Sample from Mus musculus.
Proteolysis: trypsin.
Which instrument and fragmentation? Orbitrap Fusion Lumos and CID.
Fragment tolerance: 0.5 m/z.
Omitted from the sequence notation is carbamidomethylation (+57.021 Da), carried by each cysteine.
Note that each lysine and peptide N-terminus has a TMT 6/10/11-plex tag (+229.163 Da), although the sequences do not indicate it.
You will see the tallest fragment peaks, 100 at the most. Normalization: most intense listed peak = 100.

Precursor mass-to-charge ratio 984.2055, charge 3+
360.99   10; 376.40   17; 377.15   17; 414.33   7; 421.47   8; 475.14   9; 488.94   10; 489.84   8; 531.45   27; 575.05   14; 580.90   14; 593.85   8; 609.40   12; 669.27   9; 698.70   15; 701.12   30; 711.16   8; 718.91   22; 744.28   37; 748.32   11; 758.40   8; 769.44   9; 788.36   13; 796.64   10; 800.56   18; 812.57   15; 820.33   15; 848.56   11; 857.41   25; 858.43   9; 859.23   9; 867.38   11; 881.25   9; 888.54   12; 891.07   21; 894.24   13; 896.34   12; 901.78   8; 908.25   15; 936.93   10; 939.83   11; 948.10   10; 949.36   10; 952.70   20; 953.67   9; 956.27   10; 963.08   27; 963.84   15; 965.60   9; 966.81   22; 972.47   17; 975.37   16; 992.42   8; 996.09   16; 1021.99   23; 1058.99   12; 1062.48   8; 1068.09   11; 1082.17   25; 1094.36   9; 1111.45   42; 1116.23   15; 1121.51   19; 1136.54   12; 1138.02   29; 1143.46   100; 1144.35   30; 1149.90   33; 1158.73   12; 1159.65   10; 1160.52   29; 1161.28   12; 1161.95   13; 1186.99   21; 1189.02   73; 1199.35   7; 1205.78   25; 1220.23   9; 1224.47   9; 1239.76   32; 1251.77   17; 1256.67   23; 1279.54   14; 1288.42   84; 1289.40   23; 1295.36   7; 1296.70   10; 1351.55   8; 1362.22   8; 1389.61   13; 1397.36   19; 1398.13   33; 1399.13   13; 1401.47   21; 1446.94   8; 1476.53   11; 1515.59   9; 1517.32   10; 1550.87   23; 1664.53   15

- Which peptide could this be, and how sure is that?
  MLTPFELVQFDIETAEPLRDK (98%)

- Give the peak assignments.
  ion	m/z
b1	360.99
b3	575.05
y10²⁺	701.12
y11²⁺	758.40
y5	857.41
y5 isotope	858.43
b18-H2O²⁺	1143.46
y8	1158.73
y8 isotope	1159.65
b8	1160.52
y18²⁺	1189.02
b20²⁺ or b9	1288.42
y20²⁺	1295.36
y11	1515.59
b11	1550.87

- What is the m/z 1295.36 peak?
  m/z 1295.36 is labelled y20²⁺, which refers to the last 20 residues (LTPFELVQFDIETAEPLRDK), charge 2+.